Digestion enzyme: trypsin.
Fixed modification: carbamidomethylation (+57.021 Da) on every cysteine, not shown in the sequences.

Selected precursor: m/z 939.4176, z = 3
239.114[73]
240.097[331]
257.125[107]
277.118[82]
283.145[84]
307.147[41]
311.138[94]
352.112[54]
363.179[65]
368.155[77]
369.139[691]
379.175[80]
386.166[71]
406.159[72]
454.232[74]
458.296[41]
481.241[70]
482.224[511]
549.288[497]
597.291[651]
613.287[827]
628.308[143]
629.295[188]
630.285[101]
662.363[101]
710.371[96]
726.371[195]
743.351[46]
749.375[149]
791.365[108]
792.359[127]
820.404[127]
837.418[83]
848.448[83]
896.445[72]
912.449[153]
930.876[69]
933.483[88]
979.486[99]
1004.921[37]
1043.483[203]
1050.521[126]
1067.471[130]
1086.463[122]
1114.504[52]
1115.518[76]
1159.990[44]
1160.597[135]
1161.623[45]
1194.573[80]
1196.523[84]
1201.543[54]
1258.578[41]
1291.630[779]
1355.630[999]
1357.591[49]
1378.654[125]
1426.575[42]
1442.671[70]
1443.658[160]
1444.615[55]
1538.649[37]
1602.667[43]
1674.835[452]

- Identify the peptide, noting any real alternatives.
  QQELFYFEECSPGSAMWLPHGM[Oxidation]R
Est. probability: 0.99

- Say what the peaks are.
    1355.630 y12
  613.287 y5
  1291.630 y12-CH4SO
  369.139 b3-NH3
  482.224 b4-NH3
  549.288 y5-CH4SO
  240.097 b2-NH3
  1043.483 y8
  726.371 y6
  629.295 b5-NH3
  912.449 y7
  628.308 b5-H2O
  1067.471 b8-H2O
  792.359 b6-NH3
  1050.521 y9-CH4SO
  791.365 b6-H2O
  257.125 b2
  979.486 y8-CH4SO
  311.138 internal FY
  283.145 internal FY-CO
  1196.523 b9-H2O
  848.448 y7-CH4SO
  277.118 internal FE
  379.175 y3
  368.155 b3-H2O
  239.114 b2-H2O
  406.159 internal FEE
  386.166 b3
  481.241 b4-H2O
  1442.671 y13
  307.147 y5++
  1258.578 y11